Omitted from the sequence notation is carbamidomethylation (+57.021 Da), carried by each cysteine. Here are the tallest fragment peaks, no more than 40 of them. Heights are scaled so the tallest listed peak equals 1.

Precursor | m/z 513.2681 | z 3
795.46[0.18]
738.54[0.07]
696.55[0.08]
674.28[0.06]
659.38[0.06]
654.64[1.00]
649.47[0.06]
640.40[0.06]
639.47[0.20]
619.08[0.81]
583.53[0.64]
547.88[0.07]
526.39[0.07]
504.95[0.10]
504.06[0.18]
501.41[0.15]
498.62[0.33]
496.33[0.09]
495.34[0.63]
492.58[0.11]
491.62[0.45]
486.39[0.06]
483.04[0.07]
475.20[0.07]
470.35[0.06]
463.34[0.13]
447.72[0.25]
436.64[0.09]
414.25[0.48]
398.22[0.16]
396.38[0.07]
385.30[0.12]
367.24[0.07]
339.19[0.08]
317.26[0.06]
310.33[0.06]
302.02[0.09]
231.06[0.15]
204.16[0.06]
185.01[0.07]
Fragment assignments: 654.64: y12^2, 619.08: y11^2, 583.53: y10^2, 639.47: y5, 231.06: b2, 302.02: b3, 436.64: y12^3, 696.55: b13^2, 547.88: y9^2, 738.54: y6, 526.39: y4, 640.40: y5 M+1
Best candidate: DDAAARAEVLEHIK (confidence 99%)
Precursor error: -4.6 ppm | Share of listed intensity explained: 44% | Bonds covered: 8 of 13 | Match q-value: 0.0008 | Source protein: GTP cyclohydrolase 1 (folE, P19465) | Position in protein: 174-187 | Taxon: Bacillus subtilis | Neutral mass: 1536.782 Da

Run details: Taxon: Bacillus subtilis subsp. subtilis str. 168. Digestion of the proteins employed trypsin. The data were collected using CID fragmentation. Low-resolution MS/MS; allow 0.5 m/z on fragment masses.